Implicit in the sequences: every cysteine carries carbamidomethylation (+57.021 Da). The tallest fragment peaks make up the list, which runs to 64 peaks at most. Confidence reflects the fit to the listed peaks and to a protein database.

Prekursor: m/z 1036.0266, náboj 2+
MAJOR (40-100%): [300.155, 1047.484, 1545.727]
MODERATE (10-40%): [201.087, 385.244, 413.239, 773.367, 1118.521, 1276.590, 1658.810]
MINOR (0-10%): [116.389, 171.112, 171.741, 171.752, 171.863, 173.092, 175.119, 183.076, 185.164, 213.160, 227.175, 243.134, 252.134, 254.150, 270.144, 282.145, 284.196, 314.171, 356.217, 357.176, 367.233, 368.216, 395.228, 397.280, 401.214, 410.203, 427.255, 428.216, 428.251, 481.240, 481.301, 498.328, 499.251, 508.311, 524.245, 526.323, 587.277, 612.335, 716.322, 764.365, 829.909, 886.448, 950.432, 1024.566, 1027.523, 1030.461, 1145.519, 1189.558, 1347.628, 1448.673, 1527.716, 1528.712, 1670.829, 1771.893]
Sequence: EAVILPTASAAPPHEGEPER (99%)
Molecular formula: C90H143N25O31
Calculated monoisotopic mass: 2070.0382 Da
Intensity explained: 88%
Bonds covered: 15 of 19
Measured neutral mass: 2070.039 Da
Order not fixed by the main ion series: E1-A2, P13-H14, G16-E17, P18-E19
Fragment annotation: internal-AV = 171.112; a2 = 173.092; y1 = 175.119; b2-18 = 183.076; internal-VI-28 = 185.164; b2 = 201.087; internal-VI = 213.160; internal-IL = 227.175; internal-PTA-18 = 252.134; internal-PTA = 270.144; b3-18 = 282.145; internal-AVI = 284.196; b3 = 300.155; internal-PTAS = 357.176; a4 = 385.244; b4-18 = 395.228; internal-AVIL = 397.280; y3 = 401.214; b4 = 413.239; internal-PTASA = 428.216; a5 = 498.328; internal-PTASAA = 499.251; b5-18 = 508.311; b5 = 526.323; y5 = 587.277; y6 = 716.322; y15-18^2 = 764.365; y15^2 = 773.367; y16^2 = 829.909; y17^2 = 886.448; y8 = 950.432; b11 = 1024.566; y9-17 = 1030.461; y9 = 1047.484; y10 = 1118.521; y11 = 1189.558; y12 = 1276.590; y13 = 1347.628; y14 = 1448.673; y15-18 = 1527.716; y15-17 = 1528.712; y15 = 1545.727; y16 = 1658.810; b17 = 1670.829; y17 = 1771.893

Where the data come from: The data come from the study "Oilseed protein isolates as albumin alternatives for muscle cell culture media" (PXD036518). The sample: organism: Brassica napus; material: rapeseed protein isolate; extract: alkaline extraction, acid precipitation, soluble at pH 7.2, ultrafiltration 3 kDa. Protein cleavage by trypsin. The measurements used Orbitrap Exploris 480 as the mass spectrometer and HCD for fragmentation.